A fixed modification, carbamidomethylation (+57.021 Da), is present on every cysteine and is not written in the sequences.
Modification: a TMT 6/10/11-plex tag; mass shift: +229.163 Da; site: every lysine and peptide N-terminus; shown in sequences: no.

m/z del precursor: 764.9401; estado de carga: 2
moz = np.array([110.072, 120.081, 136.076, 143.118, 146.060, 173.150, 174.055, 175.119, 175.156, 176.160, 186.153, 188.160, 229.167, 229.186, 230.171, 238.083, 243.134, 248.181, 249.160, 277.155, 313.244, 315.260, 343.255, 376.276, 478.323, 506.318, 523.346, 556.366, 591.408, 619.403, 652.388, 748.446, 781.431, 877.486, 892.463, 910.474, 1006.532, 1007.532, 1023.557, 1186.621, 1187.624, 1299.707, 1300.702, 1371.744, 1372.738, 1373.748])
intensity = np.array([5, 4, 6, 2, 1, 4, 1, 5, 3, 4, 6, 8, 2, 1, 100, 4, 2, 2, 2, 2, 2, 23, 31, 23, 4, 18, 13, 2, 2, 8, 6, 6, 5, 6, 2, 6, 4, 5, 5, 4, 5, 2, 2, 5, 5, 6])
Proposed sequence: IYLEEEFK - high, 99%
Formula: C67[13C]8H115N11[15N]2O20
Matched intensity: 80%
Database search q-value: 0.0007
Precursor neutral mass: 1527.866 Da
Residues whose order the peaks leave open: none
Fragment matches: 120.08 Imm-F; 136.08 Imm-Y; 230.17 whole tag; 243.13 int. LE; 249.16 int. YL-CO; 277.16 int. YL; 315.26 a1; 343.26 b1; 376.28 y1; 478.32 a2; 506.32 b2; 523.35 y2; 591.41 a3; 619.40 b3; 652.39 y3; 748.45 b4; 781.43 y4; 877.49 b5; 892.46 y5-H2O; 910.47 y5; 1006.53 b6; 1007.53 b6 13C; 1023.56 y6; 1186.62 y7; 1187.62 y7 13C

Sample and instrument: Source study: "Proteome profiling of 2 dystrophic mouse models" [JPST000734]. Organism(s): Mus musculus. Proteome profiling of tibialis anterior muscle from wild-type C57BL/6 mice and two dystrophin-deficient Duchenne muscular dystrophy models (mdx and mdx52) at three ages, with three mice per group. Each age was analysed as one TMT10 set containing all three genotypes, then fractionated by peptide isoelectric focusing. The sample: strain: C57BL/6 background; material: tibialis anterior muscle; health: mixed: healthy and Duchenne muscular dystrophy models; multiplexed genotypes: wild type, mdx, mdx52 (3 mice each); fraction: IEF fraction 39. Peptides were produced with trypsin as the protease. Spectra were acquired by HCD fragmentation; the instrument was Q Exactive.